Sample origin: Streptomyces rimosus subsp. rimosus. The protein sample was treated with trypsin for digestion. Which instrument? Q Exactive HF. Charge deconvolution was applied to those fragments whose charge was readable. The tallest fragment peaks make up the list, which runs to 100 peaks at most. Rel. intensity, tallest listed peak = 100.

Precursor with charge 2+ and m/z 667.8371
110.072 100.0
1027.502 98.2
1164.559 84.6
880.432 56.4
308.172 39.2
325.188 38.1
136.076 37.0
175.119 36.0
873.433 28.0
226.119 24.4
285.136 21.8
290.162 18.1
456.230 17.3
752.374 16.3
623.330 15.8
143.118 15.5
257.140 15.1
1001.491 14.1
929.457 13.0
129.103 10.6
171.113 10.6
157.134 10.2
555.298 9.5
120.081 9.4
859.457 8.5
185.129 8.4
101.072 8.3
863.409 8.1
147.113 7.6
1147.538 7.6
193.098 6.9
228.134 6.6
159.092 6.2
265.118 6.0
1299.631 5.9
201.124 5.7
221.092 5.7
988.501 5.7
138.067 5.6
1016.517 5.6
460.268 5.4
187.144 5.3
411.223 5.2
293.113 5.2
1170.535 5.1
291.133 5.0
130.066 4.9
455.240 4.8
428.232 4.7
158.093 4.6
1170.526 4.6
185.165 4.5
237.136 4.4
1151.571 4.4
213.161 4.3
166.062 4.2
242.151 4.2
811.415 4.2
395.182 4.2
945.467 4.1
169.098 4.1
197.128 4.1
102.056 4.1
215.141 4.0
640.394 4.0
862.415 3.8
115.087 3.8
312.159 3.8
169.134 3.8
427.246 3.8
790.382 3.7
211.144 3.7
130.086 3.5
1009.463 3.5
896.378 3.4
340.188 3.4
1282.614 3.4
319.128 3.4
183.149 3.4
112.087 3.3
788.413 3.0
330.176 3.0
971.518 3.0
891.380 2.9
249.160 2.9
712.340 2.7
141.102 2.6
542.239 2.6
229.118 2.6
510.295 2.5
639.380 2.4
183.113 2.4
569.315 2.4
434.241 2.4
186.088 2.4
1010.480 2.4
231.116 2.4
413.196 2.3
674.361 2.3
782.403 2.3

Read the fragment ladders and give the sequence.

The precursor at m/z 667.8371 with charge 2+ has a neutral mass of 1333.660 Da.

Take water plus a proton (19.018) as the start and read the y series from the C-terminus:
y1 175.119: +156.101 = R
y3 460.268: +285.149 = perhaps E + R, or V + W (order unknown)
y4 623.330: +163.062 = Y
y5 752.374: +129.044 = E
y6 880.432: +128.058 = Q
y7 1027.502: +147.070 = F
y8 1164.559: +137.057 = H
Taking the last y ion from MH+ leaves 170.11 = perhaps A + V, or G + L/I (order unknown)

b ladder (N-terminus first), start = proton (1.007):
b2 171.113: +170.106 = perhaps A + V, or G + L/I (order unknown)
b3 308.172: +137.059 = H
b4 455.240: +147.068 = F
b6 712.340: +257.100 = perhaps A + W, or C(+57.02) + P, or E + Q (order unknown)

Result: (170.106 Da)HFQEY(285.149 Da)R, incomplete where a mass is shown.

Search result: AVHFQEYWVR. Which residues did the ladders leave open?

170.106 Da is AV, whose residues add up to 170.106.
285.149 Da is WV, whose residues add up to 285.148.
The peptide's calculated mass is 1333.657 Da.

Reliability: 0.99
Labelled peaks: 101.072 is imm. Q; 102.056 is imm. E; 110.072 is imm. H; 112.087 is imm. R-NH3; 120.081 is imm. F; 136.076 is imm. Y; 143.118 is a(2); 158.093 is y(1)-NH3; 159.092 is imm. W; 171.113 is b(2); 175.119 is y(1); 237.136 is internal VH; 257.140 is internal HF-CO; 265.118 is internal EY-CO; 285.136 is internal HF; 290.162 is b(3)-H2O; 293.113 is internal EY; 308.172 is b(3); 413.196 is internal HFQ; 427.246 is a(4); 455.240 is b(4); 460.268 is y(3); 542.239 is internal HFQE; 623.330 is y(4); 712.340 is b(6); 752.374 is y(5); 862.415 is y(6)-H2O; 863.409 is y(6)-NH3; 880.432 is y(6); 1010.480 is y(7)-NH3; 1027.502 is y(7); 1147.538 is y(8)-NH3; 1164.559 is y(8)